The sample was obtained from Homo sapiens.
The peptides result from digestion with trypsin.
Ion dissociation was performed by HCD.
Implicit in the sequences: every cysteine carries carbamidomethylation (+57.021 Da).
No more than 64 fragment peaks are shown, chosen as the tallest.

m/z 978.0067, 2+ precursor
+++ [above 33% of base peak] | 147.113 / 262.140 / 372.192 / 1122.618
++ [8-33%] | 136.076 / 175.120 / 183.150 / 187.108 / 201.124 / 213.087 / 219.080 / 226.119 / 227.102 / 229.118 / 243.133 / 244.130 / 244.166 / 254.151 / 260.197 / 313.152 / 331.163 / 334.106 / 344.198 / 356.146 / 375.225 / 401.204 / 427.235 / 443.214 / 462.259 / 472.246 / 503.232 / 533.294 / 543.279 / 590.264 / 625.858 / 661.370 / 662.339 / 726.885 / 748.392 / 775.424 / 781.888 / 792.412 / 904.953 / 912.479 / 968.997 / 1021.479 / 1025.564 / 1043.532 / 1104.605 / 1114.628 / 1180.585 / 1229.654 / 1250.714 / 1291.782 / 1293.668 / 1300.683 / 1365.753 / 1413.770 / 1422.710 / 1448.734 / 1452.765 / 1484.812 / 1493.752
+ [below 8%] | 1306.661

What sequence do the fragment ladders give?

For precursor m/z 978.0067 and charge 2+: neutral mass 1953.999 Da.

y ladder, starting at 19.018 for water plus a proton, read from the C-terminus:
y1 147.113: +128.095 = K
y2 262.140: +115.027 = D
y3 375.225: +113.085 = L/I
y4 462.259: +87.034 = S
y5 533.294: +71.035 = A
y6 662.339: +129.045 = E
y7 775.424: +113.085 = L/I
y8 912.479: +137.055 = H
y9 1025.564: +113.085 = L/I
y10 1122.618: +97.054 = P
y11 1250.714: +128.096 = K
y12 1365.753: +115.039 = D
y13 1452.765: +87.012 = S
From the last y ion to the whole peptide (MH+): 502.24 = a gap (residues unknown)

b ions in order from the N-terminus, measured from a proton (1.007):
b? 372.192: +371.185 = a gap (residues unknown)
b? 503.232: +131.040 = M
b? 590.264: +87.032 = S
b? 1043.532: +453.268 = a gap (residues unknown)
b? 1180.585: +137.053 = H
b? 1293.668: +113.083 = L/I
b? 1422.710: +129.042 = E
b? 1493.752: +71.042 = A

So far the sequence reads <371.185>MSDKPLHLEASLDK, with masses in place of the unread parts. L = Leu or Ile.

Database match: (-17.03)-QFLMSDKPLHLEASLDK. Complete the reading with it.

371.185 Da is (-17.03)-QFL, whose residues add up to 371.185.
Calculated mass 1953.987 Da; observed 1953.999 Da.

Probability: 99%
Matched peaks:
147.113: y1
201.124: internal SL
219.080: internal MS
229.118: internal LD
243.133: internal LE
244.130: y2-H2O
262.140: y2
313.152: internal SDK-H2O
331.163: internal SDK
334.106: internal MSD
344.198: a3
372.192: b3
375.225: y3
401.204: internal LEAS
462.259: y4
503.232: b4
533.294: y5
590.264: b5
625.858: y11++
661.370: internal PLHLEA
662.339: y6
726.885: y13++
775.424: y7
781.888: b14-H2O++
792.412: y14++
904.953: b16++
912.479: y8
968.997: precursor-H2O++
1025.564: y9
1043.532: b9
1104.605: y10-H2O
1122.618: y10
1180.585: b10
1250.714: y11
1293.668: b11
1365.753: y12
1422.710: b12
1452.765: y13
1493.752: b13